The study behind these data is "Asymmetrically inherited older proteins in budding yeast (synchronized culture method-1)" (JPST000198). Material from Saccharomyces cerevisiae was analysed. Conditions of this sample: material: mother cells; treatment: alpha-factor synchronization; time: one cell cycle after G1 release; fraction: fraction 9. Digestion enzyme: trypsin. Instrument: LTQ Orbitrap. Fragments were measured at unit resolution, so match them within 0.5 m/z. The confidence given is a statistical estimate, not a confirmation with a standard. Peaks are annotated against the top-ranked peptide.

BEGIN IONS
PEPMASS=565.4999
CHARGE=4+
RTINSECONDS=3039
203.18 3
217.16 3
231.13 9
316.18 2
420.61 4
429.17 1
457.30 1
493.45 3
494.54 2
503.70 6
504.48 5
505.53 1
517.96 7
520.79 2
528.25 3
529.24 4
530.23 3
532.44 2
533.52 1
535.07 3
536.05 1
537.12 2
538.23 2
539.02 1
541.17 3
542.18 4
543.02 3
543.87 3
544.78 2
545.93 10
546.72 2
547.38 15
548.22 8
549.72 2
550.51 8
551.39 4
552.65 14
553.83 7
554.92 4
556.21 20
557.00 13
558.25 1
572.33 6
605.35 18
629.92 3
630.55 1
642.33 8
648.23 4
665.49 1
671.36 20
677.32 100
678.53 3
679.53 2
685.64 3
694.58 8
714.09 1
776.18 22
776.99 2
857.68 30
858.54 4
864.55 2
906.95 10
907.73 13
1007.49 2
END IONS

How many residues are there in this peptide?
18 amino acid residues.

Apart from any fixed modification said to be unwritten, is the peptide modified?
No, none.

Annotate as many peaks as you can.
203.18: a2, 231.13: b2, 528.25: b5-H2O, 532.44: y4, 605.35: y14^3+, 629.92: y10^2+, 677.32: y5-H2O or y16^3+, 694.58: y11^2+, 776.18: y12^2+, 857.68: y13^2+, 906.95: y14^2+

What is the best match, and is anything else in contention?
1. TESEVYYENHPQSYYHGR (prob. 0.99)

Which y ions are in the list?
y4, y10, y11, y12, y13 and y14.

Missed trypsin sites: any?
No.

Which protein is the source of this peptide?
MAP-homologous protein 1 (MHP1, P43638), residues 222 to 239.

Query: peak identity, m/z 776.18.
Peak at m/z 776.18, assigned y12^2+: the last 12 residues (YENHPQSYYHGR), charge 2+.